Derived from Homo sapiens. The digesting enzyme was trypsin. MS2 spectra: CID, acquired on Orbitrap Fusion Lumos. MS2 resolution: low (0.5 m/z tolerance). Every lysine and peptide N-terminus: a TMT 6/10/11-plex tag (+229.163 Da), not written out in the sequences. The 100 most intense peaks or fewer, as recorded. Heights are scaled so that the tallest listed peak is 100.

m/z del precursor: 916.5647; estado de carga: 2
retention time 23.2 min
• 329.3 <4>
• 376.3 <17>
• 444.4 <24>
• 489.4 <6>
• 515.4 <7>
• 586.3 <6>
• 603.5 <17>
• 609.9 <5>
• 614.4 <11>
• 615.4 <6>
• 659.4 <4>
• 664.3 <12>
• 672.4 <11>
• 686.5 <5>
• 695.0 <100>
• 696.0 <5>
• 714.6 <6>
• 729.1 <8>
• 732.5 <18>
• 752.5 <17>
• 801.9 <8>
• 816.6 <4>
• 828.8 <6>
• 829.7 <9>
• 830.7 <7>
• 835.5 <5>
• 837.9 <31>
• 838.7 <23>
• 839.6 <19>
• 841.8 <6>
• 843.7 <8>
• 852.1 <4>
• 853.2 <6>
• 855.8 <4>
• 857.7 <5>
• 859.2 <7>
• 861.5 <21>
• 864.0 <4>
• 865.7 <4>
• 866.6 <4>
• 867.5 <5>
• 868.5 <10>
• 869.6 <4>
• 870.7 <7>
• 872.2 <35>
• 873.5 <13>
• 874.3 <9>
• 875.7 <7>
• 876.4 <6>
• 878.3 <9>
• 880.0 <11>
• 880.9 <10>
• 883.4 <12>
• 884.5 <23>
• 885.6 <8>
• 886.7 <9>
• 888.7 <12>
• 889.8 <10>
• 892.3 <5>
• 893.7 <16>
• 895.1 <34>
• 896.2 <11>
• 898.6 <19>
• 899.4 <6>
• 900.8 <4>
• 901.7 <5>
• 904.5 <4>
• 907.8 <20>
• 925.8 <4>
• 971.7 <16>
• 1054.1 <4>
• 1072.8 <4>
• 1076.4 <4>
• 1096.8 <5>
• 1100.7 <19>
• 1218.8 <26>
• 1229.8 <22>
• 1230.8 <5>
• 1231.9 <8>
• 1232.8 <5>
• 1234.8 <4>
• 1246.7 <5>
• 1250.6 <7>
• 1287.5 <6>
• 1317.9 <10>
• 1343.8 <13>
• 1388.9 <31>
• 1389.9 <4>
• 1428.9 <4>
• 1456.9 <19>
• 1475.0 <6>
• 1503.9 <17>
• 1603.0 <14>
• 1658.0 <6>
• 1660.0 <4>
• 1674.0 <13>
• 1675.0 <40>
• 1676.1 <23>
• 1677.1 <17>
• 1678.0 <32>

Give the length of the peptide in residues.
The peptide has 10 residues.

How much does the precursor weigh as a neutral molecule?
Using (m/z − 1.00728) × 2, the mass is 1831.115 Da.

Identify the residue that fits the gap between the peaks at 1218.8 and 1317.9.
The difference is 99.1, which corresponds to valine (V), residue mass 99.1.

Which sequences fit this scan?
VDAVKEENLK, high, 99%

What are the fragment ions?
b1 = 329.3, y1 = 376.3, b2 = 444.4, y2 = 489.4, b3 = 515.4, y3 = 603.5, y6^2 = 609.9, b4 = 614.4, y7^2 = 659.4, y8^2 = 695.0, y4-H2O = 714.6, y4 = 732.5, y9^2 = 752.5, y5 = 861.5, prec-H2O^2 = 907.8, b5 = 971.7, a6 = 1072.8, b6 = 1100.7, y6 = 1218.8, b7 = 1229.8, b7 iso1 = 1230.8, y7 = 1317.9, b8 = 1343.8, y8 = 1388.9, y8 iso1 = 1389.9, a9 = 1428.9, b9 = 1456.9, y9 = 1503.9

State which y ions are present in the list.
y1, y2, y3, y4, y5, y6, y7, y8 and y9.

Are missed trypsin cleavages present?
1 (after K5).

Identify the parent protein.
Short coiled-coil protein (SCOC, Q9UIL1), residues 118 to 127.